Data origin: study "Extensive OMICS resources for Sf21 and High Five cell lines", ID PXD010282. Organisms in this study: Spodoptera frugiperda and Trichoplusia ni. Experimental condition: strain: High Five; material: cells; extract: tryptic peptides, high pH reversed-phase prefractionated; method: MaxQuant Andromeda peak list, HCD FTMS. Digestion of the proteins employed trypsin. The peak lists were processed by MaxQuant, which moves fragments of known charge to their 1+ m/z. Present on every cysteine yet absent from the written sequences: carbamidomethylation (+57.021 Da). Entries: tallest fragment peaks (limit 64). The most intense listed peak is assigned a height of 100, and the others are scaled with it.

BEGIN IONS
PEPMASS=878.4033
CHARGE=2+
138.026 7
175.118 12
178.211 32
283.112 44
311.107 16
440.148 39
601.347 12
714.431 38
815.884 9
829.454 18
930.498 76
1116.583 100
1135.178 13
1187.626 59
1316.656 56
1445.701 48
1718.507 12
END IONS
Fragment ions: 175.118 = y_1 +R, 601.347 = y_5, 714.431 = y_6 +I, 829.454 = y_7 +D, 930.498 = y_8 +T, 1116.583 = y_9 +W, 1187.626 = y_10 +A, 1316.656 = y_11 +E, 1445.701 = y_12 +E, 311.107 = b_2 +M(ox)Y, 440.148 = b_3 +E, 283.112 = a_2
Best hit: M(ox)YEEAWTDIQNALR
Confidence in the match: secure
Also possible: none in contention
Modified residues: oxidation on M1; Theoretical neutral mass: 1754.7934 Da; Precursor error: -0.8 ppm; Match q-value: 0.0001; Order taken from the database: M1-Y2, Q10-L13